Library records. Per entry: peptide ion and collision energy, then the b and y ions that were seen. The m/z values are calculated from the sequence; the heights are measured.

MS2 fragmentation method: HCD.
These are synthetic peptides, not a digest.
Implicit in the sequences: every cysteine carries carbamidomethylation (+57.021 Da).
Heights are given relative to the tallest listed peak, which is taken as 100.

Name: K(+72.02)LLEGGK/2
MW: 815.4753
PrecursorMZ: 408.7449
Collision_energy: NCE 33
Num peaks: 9
147.113 62 y1
204.134 2 y2
252.145 4 y5++
261.156 4 y3
314.207 83 b2
390.198 84 y4
427.292 42 b3
503.282 100 y5
616.366 58 y6

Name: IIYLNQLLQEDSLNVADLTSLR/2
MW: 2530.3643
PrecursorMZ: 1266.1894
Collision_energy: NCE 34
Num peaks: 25
175.119 28 y1
227.175 64 b2
288.203 7 y2
375.235 21 y3
390.239 55 b3
476.283 25 y4
503.323 11 b4
589.367 100 y5
617.366 9 b5
704.394 27 y6
745.424 25 b6
775.431 42 y7
858.508 11 b7
874.499 17 y8
988.542 35 y9
1099.651 1 b9
1101.626 15 y10
1188.658 65 y11
1228.694 1 b10
1303.685 44 y12
1432.728 48 y13
1560.786 45 y14
1673.870 50 y15
1786.954 20 y16
1915.013 4 y17

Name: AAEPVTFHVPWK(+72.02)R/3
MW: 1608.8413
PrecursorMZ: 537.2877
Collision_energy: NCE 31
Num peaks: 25
143.081 76 b2
175.119 22 y1
272.124 11 b3
329.687 18 y4++
369.177 4 b4
375.235 5 y2
447.751 14 y6++
468.245 1 b5
521.285 4 y7++
561.314 3 y3
571.809 22 y8++
621.343 11 y9++
658.367 100 y4
669.870 46 y10++
716.361 1 b7
718.372 1 b12++
734.391 4 y11++
757.436 23 y5
769.909 4 y12++
853.420 1 b8
894.494 19 y6
1041.563 8 y7
1142.611 8 y8
1241.679 2 y9
1338.732 1 y10

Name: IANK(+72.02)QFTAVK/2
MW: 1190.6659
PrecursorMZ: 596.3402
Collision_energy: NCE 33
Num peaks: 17
147.113 64 y1
185.128 66 b2
246.181 17 y2
299.171 11 b3
317.218 26 y3
418.266 34 y4
447.258 14 y7++
499.287 11 b4
504.280 18 y8++
539.798 11 y9++
565.334 49 y5
693.393 67 y6
893.509 47 y7
946.499 10 b8
1007.552 100 y8
1045.568 8 b9
1078.589 93 y9

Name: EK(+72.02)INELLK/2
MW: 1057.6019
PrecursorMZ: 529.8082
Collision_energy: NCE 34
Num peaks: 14
147.113 35 y1
260.197 32 y2
330.166 16 b2
365.229 1 y6++
373.281 18 y3
443.250 4 b3
465.287 4 y7++
502.324 14 y4
557.293 3 b4
616.366 74 y5
686.336 4 b5
729.451 100 y6
912.504 3 b7
929.567 5 y7